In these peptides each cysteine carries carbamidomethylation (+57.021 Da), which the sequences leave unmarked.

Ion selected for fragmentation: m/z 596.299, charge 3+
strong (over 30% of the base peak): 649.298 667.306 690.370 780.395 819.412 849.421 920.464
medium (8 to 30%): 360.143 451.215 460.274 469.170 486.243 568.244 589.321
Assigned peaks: 667.306 = b6 | 690.370 = y6 | 819.412 = y7 | 920.464 = y8 | 780.395 = b7 | 649.298 = b6-H2O | 849.421 = b8-H2O | 589.321 = y5 | 469.170 = int. HDSE | 360.143 = int. ETE | 460.274 = y4
Shortlist:
1) VVHDSELSTETEEIAK (0.90)
Mods: none
Chemical formula: C75H123N19O31
Monoisotopic mass: 1785.8632 Da
Intensity explained: 90%
Stretches of unproven order: V1-E6, E13-K16

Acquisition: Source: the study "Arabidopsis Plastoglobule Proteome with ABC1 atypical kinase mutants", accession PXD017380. Organism: Arabidopsis thaliana. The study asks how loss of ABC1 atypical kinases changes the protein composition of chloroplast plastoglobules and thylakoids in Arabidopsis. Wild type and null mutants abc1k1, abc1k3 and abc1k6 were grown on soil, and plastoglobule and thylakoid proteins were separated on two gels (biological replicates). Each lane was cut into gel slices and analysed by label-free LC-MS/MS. Experimental condition: strain: Col-0; time: 2.5 weeks growth; medium: soil, 16 hour photoperiod. Proteins were proteolysed with trypsin. Acquisition instrument: Q Exactive.